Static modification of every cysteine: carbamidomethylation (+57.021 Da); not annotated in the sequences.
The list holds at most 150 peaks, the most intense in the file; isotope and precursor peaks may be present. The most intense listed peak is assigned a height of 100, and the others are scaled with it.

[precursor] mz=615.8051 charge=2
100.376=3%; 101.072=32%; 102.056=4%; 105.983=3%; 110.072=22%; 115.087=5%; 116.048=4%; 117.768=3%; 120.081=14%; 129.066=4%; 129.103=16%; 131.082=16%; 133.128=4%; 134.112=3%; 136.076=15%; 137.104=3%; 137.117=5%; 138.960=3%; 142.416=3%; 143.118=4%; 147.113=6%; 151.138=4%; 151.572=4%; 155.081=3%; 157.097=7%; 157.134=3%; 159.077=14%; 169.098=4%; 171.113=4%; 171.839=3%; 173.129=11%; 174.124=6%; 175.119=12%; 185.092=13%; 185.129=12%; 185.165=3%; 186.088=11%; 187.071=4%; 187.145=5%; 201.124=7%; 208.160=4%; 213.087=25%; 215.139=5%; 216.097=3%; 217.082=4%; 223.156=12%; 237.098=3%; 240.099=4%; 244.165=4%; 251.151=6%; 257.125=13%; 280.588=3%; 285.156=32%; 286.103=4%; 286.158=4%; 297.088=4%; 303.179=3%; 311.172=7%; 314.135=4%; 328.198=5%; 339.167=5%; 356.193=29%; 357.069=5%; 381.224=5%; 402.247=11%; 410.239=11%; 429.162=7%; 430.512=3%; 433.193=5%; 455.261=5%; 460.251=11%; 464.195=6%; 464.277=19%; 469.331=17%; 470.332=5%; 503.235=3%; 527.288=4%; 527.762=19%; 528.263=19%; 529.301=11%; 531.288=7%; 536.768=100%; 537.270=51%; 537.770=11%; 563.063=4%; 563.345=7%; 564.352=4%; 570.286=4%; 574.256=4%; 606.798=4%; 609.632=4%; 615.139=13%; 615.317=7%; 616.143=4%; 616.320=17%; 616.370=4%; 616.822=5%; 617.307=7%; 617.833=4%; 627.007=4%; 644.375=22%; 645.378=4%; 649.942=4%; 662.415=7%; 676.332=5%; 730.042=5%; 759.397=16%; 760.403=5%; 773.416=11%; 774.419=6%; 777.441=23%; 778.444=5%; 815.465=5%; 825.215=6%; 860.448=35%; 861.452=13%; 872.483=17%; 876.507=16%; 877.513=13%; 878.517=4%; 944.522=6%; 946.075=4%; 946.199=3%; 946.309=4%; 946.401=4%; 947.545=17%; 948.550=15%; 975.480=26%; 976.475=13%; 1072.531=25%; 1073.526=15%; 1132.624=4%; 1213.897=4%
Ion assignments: {"175.12": "y1 +R", "303.18": "y2 +Q", "402.25": "y3 +V", "531.29": "y4 +E", "644.38": "y5 +L", "759.40": "y6 +D", "860.45": "y7 +T", "975.48": "y8 +D", "1072.53": "y9 +P", "536.77": "y9++", "159.08": "b2 +GT", "527.76": "y9-H2O++", "131.08": "a2", "606.80": "p-H2O++", "314.14": "internal-TPD", "429.16": "internal-PDTD", "101.07": "immonium Q", "102.06": "immonium E", "528.26": "y9-H2O++ isotope", "537.27": "y9++ isotope", "537.77": "y9++ 2nd isotope", "645.38": "y5 isotope", "760.40": "y6 isotope", "861.45": "y7 isotope", "976.48": "y8 isotope", "1073.53": "y9 isotope"}
Assignment: GTPDTDLEVQR (very strong)
Monoisotopic mass: 1229.5888 Da; Error: +5.6 ppm; Matched intensity: 38%; Bond coverage: 9 of 10; Source protein: Ataxin-1-like (ATXN1L, P0C7T5); Location: 329-339; Order not shown by the fragments: G1-T2

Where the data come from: Sample organism: Homo sapiens. Sample conditions: strain: SH-SY5Y; material: cells; genotype: tetracycline-inducible TrkA expression, induced; treatment: NGF, unstimulated control (SILAC mix); method: Q Exactive, triple SILAC labelling; extract: TrkA interactome pull-down; silac time points: 0, 5, 10 min. Digestion was done with trypsin. The spectra were recorded with HCD fragmentation.